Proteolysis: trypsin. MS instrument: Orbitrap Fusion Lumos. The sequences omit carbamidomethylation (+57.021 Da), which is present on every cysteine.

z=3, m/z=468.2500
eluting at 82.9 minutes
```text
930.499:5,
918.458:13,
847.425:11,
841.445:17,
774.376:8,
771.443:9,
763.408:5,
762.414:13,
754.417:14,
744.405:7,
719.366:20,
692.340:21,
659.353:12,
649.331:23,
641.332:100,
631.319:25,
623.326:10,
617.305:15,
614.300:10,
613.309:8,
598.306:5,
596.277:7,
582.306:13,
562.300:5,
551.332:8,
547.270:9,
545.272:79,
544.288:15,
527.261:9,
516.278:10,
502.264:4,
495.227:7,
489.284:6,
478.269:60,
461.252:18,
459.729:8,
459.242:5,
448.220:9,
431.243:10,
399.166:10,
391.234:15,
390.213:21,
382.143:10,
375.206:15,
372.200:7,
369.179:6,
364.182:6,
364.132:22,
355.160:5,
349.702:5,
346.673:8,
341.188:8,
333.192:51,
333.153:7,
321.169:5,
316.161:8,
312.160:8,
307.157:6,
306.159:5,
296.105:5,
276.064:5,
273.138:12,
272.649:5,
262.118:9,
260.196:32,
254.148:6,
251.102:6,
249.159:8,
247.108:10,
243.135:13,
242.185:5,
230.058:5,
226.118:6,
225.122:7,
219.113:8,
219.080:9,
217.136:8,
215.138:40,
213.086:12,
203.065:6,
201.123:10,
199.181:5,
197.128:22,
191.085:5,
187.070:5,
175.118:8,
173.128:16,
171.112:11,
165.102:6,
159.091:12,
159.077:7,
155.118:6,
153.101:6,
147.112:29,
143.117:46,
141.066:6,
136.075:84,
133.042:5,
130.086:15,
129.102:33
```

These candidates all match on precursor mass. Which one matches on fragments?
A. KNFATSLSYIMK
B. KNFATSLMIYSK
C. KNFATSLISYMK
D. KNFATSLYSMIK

KNFATSLYSMIK, listed as D. Count the b and y ions that match: 11 for A, 10 for B, 10 for C and 13 for D.

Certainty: 99%
Fragment annotation: 129.102 -> y1-H2O; 130.086 -> y1-NH3; 136.075 -> imm(Y); 147.112 -> y1; 173.128 -> internal SL-CO; 191.085 -> internal SM-CO; 201.123 -> internal SL; 219.080 -> internal SM; 219.113 -> internal FA; 226.118 -> b2-NH3; 242.185 -> y2-H2O; 251.102 -> internal YS; 260.196 -> y2; 262.118 -> internal NF; 272.649 -> b5-H2O^2; 273.138 -> b5-NH3^2; 316.161 -> b6-H2O^2; 321.169 -> y5^2; 333.153 -> internal NFA; 364.132 -> internal YSM-H2O; 372.200 -> b3-H2O; 382.143 -> internal YSM; 390.213 -> b3; 391.234 -> y3; 461.252 -> b4; 478.269 -> y4; 495.227 -> internal LYSM; 544.288 -> b5-H2O; 545.272 -> b5-NH3; 562.300 -> b5; 623.326 -> y5-H2O; 631.319 -> b6-H2O; 641.332 -> y5; 649.331 -> b6; 744.405 -> b7-H2O; 754.417 -> y6; 762.414 -> b7; 841.445 -> y7